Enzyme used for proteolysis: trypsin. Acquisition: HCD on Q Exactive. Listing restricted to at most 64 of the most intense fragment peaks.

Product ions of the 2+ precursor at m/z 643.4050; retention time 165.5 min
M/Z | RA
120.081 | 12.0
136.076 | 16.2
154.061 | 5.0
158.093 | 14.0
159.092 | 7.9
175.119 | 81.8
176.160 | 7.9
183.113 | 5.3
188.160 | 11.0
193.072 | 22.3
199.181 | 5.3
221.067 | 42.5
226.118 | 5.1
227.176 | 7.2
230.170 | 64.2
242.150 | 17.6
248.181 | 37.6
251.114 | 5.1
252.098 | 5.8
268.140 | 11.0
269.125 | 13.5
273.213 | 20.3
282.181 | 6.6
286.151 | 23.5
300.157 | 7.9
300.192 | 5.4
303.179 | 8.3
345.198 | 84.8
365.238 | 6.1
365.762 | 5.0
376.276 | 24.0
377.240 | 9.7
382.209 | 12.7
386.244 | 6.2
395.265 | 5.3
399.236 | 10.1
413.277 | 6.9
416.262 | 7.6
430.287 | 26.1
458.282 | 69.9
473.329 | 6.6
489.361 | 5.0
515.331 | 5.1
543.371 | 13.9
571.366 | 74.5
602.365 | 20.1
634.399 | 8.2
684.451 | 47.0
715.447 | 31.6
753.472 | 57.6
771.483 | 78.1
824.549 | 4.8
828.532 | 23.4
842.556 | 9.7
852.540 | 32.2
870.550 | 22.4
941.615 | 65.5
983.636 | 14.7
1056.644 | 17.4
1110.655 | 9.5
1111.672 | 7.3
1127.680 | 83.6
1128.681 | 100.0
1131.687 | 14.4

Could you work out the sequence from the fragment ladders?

Neutral mass 1284.795 Da (precursor m/z 643.4050, 2+).

y series read C-terminus first; origin at water plus a proton (19.018):
y1 175.119: +156.101 = R
y2 303.179: +128.060 = Q
y3 416.262: +113.083 = L/I
y4 515.331: +99.069 = V
y5 602.365: +87.034 = S
y6 715.447: +113.082 = L/I
y7 828.532: +113.085 = L/I
y8 941.615: +113.083 = L/I
Last y -> MH+ (whole peptide): 344.19 = D with the terminal +229.16

b series from the N-terminal end, starting value H+ (1.007):
b1 345.198: +344.191 = D with the terminal +229.16
b2 458.282: +113.084 = L/I
b3 571.366: +113.084 = L/I
b4 684.451: +113.085 = L/I
b5 771.483: +87.032 = S
b6 870.550: +99.067 = V
b7 983.636: +113.086 = L/I
Going from the last b ion to the whole peptide (MH+ minus water): 284.16 = maybe Q + R; order not shown

The peptide matched here is [+229.1629]-DLILSVLQR; its mass is calculated as 1284.797 Da. The ladders do not distinguish L from I.

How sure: near certain, 99%
Ion assignments:
158.093	y1-NH3
175.119	y1
199.181	internal-LI-CO
227.176	internal-LI
230.170	whole tag
242.150	internal-LQ
282.181	internal-LSV-H2O
286.151	y2-NH3
300.192	internal-LSV
303.179	y2
345.198	b1
399.236	y3-NH3
413.277	internal-ILSV
416.262	y3
430.287	a2
458.282	b2
515.331	y4
543.371	a3
571.366	b3
602.365	y5
634.399	prec-H2O++
684.451	b4
715.447	y6
753.472	b5-H2O
771.483	b5
828.532	y7
842.556	a6
852.540	b6-H2O
870.550	b6
941.615	y8
983.636	b7